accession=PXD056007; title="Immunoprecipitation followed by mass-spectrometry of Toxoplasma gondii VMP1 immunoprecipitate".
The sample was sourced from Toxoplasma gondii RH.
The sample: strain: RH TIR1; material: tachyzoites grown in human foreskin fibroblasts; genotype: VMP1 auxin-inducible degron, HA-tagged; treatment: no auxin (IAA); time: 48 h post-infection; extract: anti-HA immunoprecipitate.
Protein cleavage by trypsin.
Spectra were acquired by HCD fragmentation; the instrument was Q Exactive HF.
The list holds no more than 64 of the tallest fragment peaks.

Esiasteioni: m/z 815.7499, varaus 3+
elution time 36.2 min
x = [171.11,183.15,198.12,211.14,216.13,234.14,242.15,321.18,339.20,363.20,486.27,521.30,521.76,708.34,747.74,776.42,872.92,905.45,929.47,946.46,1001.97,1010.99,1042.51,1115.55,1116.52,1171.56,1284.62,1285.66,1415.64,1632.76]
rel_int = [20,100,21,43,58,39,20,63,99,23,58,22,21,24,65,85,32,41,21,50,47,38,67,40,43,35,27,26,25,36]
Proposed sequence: SKPLQFISEMLEHEGPTSLSSK - 99%
Calculated mass: 2444.2257 Da; Mass error: +0.9 ppm; Bond coverage: 12 of 21; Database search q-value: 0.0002; Neutral mass: 2444.228 Da
Fragment matches:
- 183.15: int PL-28
- 198.12: b2-18
- 211.14: int PL
- 216.13: b2
- 234.14: y2
- 242.15: int LQ
- 321.18: y3
- 339.20: int PLQ
- 486.27: int PLQF
- 521.30: y5
- 521.76: y10^2
- 708.34: y13^2
- 776.42: y8
- 872.92: y16^2
- 905.45: y9
- 946.46: y17^2
- 1001.97: y18-17^2
- 1042.51: y10
- 1115.55: y20^2
- 1171.56: y11
- 1284.62: y12